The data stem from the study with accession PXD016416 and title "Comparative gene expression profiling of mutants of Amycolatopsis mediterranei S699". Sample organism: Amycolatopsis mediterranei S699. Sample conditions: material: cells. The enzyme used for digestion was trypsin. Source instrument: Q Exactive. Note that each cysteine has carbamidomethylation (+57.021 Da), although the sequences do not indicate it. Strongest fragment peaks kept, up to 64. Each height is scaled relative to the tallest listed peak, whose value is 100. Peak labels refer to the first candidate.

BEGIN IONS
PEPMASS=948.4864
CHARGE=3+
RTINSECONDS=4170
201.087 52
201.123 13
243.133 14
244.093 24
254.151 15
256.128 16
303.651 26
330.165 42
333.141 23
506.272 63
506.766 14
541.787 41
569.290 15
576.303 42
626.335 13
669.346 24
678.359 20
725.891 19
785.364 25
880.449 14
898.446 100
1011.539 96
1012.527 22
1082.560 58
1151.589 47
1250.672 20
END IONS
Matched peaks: y3 +NEA (333.141), b5 (569.290), b7 +TD (785.364), b8 +L (898.446), b9 +I (1011.539), b10 +A (1082.560), y2-H2O (201.087), b8-H2O (880.449), b11-H2O (1151.589), b12-H2O (1250.672), SL internal (201.123), LE internal (243.133), NE internal (244.093), LTD internal (330.165)
Potential peptides:
1) TPEQLTDLIASVSLELTDAEVTALNEA, tentative, 60%
Observed mass: 2842.437 Da